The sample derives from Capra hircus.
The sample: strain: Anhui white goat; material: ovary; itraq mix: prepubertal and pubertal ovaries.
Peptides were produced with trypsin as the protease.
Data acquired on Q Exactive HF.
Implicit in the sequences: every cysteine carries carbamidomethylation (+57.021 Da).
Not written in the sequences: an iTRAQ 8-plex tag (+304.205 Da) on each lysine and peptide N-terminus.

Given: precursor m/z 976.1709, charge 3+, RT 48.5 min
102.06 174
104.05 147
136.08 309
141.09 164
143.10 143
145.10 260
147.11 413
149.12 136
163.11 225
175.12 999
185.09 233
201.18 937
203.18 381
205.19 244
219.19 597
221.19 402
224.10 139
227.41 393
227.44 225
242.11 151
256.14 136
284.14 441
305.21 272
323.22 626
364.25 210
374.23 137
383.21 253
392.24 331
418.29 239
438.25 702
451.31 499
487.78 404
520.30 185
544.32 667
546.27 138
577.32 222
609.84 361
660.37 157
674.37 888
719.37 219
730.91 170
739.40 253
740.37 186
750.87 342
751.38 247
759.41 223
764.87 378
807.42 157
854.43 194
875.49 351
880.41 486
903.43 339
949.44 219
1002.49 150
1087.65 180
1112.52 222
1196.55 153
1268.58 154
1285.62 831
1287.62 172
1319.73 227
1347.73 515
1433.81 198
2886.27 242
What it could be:
- LGREDVLMELGPSIEEDCQK	0.99
Formula: C110[13C]14H208N32[15N]2O42S2 | Error: -4.4 ppm | Intensity explained: 34% | Bonds covered: 12 of 19 | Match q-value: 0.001 | Measured neutral mass: 2925.491 Da
Labelled peaks:
102.06 E immonium
104.05 M immonium
224.10 int. GPS-H2O
242.11 int. GPS
305.21 tag ion
418.29 b1
438.25 b5 2+
451.31 y1
487.78 b6 2+
544.32 b7 2+
609.84 b8 2+
674.37 b9 2+
730.91 b10 2+
739.40 y3
759.41 b11 2+
854.43 y4
875.49 b5
1087.65 b7
1112.52 y6
1319.73 a9
1347.73 b9